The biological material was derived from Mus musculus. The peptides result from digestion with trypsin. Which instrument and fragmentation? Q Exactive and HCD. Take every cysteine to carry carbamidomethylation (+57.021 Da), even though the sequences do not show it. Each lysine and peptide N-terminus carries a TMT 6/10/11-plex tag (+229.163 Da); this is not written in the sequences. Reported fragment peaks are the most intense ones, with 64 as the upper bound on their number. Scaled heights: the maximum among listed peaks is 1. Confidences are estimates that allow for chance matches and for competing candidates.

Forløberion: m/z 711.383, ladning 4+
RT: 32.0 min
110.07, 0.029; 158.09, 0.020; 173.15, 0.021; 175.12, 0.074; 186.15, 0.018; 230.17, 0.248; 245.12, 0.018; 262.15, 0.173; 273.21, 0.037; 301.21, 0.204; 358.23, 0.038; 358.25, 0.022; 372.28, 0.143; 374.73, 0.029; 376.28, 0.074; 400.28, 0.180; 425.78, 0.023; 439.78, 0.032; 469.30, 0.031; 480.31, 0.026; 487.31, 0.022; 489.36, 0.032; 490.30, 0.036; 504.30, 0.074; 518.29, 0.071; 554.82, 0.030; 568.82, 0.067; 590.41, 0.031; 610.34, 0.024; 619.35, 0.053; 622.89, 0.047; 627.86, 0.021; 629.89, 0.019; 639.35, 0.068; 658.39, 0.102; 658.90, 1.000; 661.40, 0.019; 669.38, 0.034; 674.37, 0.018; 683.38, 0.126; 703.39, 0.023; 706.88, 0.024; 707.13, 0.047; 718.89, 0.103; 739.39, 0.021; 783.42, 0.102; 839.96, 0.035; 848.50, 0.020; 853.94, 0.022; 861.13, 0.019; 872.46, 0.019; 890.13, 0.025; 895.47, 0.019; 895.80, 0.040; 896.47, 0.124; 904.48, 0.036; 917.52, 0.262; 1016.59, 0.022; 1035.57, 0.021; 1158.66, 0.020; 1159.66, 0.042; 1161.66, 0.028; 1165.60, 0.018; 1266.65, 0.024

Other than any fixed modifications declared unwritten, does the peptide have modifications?
The answer is yes: deamidation on Q14.

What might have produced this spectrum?
QKYEETQAELEASQ(deam)KESR (confidence 0.95)

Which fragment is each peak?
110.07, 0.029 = ?; 158.09, 0.020 = y1-NH3; 173.15, 0.021 = ?; 175.12, 0.074 = y1; 186.15, 0.018 = ?; 230.17, 0.248 = tag ion; 245.12, 0.018 = y2-NH3; 262.15, 0.173 = y2; 273.21, 0.037 = ?; 301.21, 0.204 = ?; 358.23, 0.038 = b1; 358.25, 0.022 = b2++; 372.28, 0.143 = ?; 374.73, 0.029 = y4++; 376.28, 0.074 = ?; 400.28, 0.180 = ?; 425.78, 0.023 = ?; 439.78, 0.032 = b3++; 469.30, 0.031 = ?; 480.31, 0.026 = ?; 487.31, 0.022 = ?; 489.36, 0.032 = ?; 490.30, 0.036 = ?; 504.30, 0.074 = b4++; 518.29, 0.071 = y7++; 554.82, 0.030 = ?; 568.82, 0.067 = b5++; 590.41, 0.031 = ?; 610.34, 0.024 = b6-H2O++; 619.35, 0.053 = b6++; 622.89, 0.047 = ?; 627.86, 0.021 = ?; 629.89, 0.019 = ?; 639.35, 0.068 = y9++; 658.39, 0.102 = ?; 658.90, 1.000 = ?; 661.40, 0.019 = ?; 669.38, 0.034 = ?; 674.37, 0.018 = b7-H2O++; 683.38, 0.126 = b7++; 703.39, 0.023 = int. SQ(deam)KE; 706.88, 0.024 = prec-H2O++++; 707.13, 0.047 = prec-NH3++++; 718.89, 0.103 = b8++; 739.39, 0.021 = y11++; 783.42, 0.102 = b9++; 839.96, 0.035 = b10++; 848.50, 0.020 = ?; 853.94, 0.022 = y13++; 861.13, 0.019 = b16+++; 872.46, 0.019 = ?; 890.13, 0.025 = b17+++; 895.47, 0.019 = b11-H2O++; 895.80, 0.040 = ?; 896.47, 0.124 = ?; 904.48, 0.036 = b11++; 917.52, 0.262 = ?; 1016.59, 0.022 = ?; 1035.57, 0.021 = y7; 1158.66, 0.020 = ?; 1159.66, 0.042 = ?; 1161.66, 0.028 = ?; 1165.60, 0.018 = ?; 1266.65, 0.024 = ?

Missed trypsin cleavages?
2 altogether: after K2 and K15.